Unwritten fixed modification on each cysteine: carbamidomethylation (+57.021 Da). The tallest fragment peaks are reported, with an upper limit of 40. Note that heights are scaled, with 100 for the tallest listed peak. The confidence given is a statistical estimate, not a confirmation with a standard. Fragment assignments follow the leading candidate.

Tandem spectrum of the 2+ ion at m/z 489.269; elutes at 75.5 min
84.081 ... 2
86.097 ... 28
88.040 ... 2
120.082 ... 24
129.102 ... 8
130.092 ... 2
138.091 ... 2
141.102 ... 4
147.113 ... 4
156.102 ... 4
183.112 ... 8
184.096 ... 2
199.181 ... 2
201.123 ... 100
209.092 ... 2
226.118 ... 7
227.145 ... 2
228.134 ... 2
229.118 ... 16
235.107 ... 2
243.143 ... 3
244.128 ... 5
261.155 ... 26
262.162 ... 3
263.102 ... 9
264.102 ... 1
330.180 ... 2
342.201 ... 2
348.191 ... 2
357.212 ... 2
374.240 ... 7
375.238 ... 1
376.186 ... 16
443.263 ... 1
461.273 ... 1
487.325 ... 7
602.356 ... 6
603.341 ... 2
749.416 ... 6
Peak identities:
- 84.081: K-NH3 immonium
- 86.097: L/I immonium
- 88.040: a1
- 120.082: F immonium
- 129.102: y1-H2O
- 147.113: y1
- 201.123: a2
- 228.134: internal IN
- 229.118: b2
- 235.107: internal FD-CO
- 243.143: y2-H2O
- 244.128: y2-NH3
- 261.155: y2
- 263.102: internal FD
- 342.201: internal DLI
- 348.191: a3
- 357.212: y3-NH3
- 374.240: y3
- 376.186: b3
- 487.325: y4
- 602.356: y5
- 749.416: y6
Leading candidate: DLFDLINK
Posterior probability: 99%
Modified residues: none
Molecular formula: C45H72N10O14
Explained intensity: 86%
Organism: Streptococcus pneumoniae
Stretches of unproven order: D1-L2

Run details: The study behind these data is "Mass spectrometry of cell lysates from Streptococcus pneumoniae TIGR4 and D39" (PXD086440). Organisms in this study: Streptococcus pneumoniae TIGR4 and Streptococcus pneumoniae D39. Enzyme: trypsin. The data come from Q Exactive HF.